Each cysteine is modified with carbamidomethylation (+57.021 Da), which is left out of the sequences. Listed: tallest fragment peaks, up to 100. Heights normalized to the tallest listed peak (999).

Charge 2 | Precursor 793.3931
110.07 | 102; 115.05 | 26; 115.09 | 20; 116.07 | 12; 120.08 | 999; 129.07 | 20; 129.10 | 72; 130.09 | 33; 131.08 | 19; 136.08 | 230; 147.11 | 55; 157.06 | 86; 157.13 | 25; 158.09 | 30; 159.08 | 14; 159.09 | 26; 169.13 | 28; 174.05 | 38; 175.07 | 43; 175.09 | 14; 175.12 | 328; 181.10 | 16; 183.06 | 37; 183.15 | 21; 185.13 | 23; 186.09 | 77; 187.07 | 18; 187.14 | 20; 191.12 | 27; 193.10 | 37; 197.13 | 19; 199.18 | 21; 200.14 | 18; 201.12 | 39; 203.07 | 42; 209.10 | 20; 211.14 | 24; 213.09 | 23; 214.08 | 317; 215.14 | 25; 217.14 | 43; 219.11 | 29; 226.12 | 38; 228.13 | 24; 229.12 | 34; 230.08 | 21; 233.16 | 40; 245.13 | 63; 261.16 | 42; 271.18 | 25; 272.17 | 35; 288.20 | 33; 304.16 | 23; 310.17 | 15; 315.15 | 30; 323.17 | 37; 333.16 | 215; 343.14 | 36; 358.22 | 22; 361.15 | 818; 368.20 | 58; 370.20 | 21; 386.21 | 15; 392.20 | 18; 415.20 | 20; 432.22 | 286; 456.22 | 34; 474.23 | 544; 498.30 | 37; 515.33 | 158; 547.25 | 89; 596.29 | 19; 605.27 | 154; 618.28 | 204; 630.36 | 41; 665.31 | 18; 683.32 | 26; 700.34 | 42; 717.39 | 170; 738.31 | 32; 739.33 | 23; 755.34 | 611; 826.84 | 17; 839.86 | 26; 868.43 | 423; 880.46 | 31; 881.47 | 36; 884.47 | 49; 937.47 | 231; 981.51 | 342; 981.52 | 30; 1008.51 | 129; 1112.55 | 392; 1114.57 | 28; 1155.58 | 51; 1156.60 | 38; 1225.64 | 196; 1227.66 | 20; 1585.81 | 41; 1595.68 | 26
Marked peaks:
y1	175.12
y2	304.16
y3	432.22
y4	547.25
y5	618.28
y6	755.34
y7	868.43
y8	981.51
y9	1112.55
y10	1225.64
b2	214.08
b3	361.15
b4	474.23
b5	605.27
y1-NH3	158.09
y3-NH3	415.20
y6-NH3	738.31
b3-H2O	343.14
b4-H2O	456.22
b6-H2O	700.34
a1	115.05
a2	186.09
a3	333.16
AD-CO internal	159.08
AD internal	187.07
AF-CO internal	191.12
HA internal	209.10
LM-CO internal	217.14
AF internal	219.11
FL-CO internal	233.16
LM internal	245.13
FL internal	261.16
LML internal	358.22
FLM internal	392.20
immonium H	110.07
immonium F	120.08
Peptide matches:
1) [Formyl]-NAFLMLLHADQER - fairly high
Mods: formylation on the N-terminus | Precursor error: -0.1 ppm | Intensity explained: 71% | Bonds covered: 11 of 12 | Measured neutral mass: 1584.772 Da | Residues whose order the peaks leave open: N1-A2

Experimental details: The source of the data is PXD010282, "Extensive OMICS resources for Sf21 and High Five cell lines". The study covers Spodoptera frugiperda and Trichoplusia ni. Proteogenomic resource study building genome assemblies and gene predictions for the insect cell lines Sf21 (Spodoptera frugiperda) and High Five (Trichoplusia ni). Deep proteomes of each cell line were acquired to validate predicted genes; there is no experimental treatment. The sample: strain: Sf21; material: cells; extract: tryptic peptides, high pH reversed-phase prefractionated; method: MaxQuant Andromeda peak list, HCD FTMS. Protease for the digest: trypsin. Peaks come from MaxQuant's processed lists, in which most multiply charged fragments are given as 1+.